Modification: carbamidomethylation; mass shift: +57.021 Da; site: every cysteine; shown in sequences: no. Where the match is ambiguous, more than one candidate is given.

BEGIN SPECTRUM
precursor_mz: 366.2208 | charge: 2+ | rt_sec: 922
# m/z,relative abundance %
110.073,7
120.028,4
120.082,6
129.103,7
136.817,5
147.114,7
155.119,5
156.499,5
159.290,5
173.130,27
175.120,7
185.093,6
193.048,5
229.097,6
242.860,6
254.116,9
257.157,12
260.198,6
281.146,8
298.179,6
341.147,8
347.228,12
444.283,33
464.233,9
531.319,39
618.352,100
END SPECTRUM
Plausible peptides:
  LSSPSIK [99%]
Modifications: none; Molecular formula: C32H58N8O11; Bond coverage: 6 of 6; Taxon: Homo sapiens; Observed mass: 730.427 Da; Residues whose order the peaks leave open: none
Peak identities:
147.11 → y1
260.20 → y2
347.23 → y3
444.28 → y4
531.32 → y5
618.35 → y6
129.10 → y1-H2O
257.16 → y5-H2O^2
173.13 → a2
185.09 → internal-SP
298.18 → internal-PSI

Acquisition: This one is from Homo sapiens. The peptides come from proteins digested with trypsin. Fragmented using HCD.